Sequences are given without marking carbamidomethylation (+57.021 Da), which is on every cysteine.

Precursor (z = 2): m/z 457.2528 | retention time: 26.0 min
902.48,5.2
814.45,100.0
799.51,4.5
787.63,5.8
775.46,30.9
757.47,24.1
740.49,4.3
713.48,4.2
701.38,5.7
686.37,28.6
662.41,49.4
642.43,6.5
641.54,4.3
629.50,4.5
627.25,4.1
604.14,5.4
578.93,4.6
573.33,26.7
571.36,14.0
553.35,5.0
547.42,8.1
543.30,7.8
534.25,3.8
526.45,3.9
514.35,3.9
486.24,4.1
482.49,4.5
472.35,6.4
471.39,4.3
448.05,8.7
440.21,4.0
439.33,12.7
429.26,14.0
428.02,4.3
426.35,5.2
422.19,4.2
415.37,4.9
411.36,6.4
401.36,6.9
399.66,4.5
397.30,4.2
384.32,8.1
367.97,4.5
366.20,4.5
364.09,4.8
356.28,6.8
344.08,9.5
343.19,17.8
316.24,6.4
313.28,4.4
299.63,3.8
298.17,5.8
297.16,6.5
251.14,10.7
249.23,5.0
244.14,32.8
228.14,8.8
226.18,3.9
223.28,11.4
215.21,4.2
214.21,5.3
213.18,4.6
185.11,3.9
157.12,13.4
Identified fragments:
814.45	y(8)
244.14	y(2)
686.37	y(6)
573.33	y(5)
757.47	y(7)
343.19	y(3)
571.36	b(6)
157.12	b(2)
228.14	b(3)
448.05	precursor-H2O++
543.30	a(6)
553.35	b(6)-H2O
313.28	a(4)
740.49	y(7)-NH3
226.18	y(2)-H2O
Peptide candidates:
  VGAIDDVPK	confident
Chemical formula: C40H68N10O14 | Monoisotopic mass: 912.4916 Da | Mass error: -0.7 ppm | Intensity explained: 46% | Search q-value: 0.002

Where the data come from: Enzyme used for proteolysis: trypsin. The peptides were measured on Orbitrap Fusion Lumos. Fragment masses are of low resolution, good to about 0.5 m/z.